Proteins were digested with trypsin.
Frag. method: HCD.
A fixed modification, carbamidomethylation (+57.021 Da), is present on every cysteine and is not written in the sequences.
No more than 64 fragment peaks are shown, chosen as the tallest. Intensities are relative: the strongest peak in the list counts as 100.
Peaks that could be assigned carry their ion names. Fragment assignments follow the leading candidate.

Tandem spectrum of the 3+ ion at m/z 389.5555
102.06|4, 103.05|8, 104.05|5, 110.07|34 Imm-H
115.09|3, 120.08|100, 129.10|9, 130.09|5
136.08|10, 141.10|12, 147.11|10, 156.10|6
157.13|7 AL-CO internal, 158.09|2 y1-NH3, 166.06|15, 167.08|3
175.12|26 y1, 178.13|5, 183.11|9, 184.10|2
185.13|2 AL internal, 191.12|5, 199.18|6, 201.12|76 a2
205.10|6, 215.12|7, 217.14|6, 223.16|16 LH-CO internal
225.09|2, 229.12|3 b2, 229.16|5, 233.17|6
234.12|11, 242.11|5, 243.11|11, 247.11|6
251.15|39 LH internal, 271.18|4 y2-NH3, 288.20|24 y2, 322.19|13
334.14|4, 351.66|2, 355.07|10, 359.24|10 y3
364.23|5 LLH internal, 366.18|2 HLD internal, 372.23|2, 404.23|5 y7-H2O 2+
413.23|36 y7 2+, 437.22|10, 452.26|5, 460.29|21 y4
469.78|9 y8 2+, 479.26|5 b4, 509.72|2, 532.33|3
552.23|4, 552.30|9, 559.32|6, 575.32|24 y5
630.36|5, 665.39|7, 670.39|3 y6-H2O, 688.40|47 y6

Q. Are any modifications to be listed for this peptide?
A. Modifications to report: none.

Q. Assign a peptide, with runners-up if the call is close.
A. DLLHLDTALR
How sure: secure, 99%
Close rivals: none found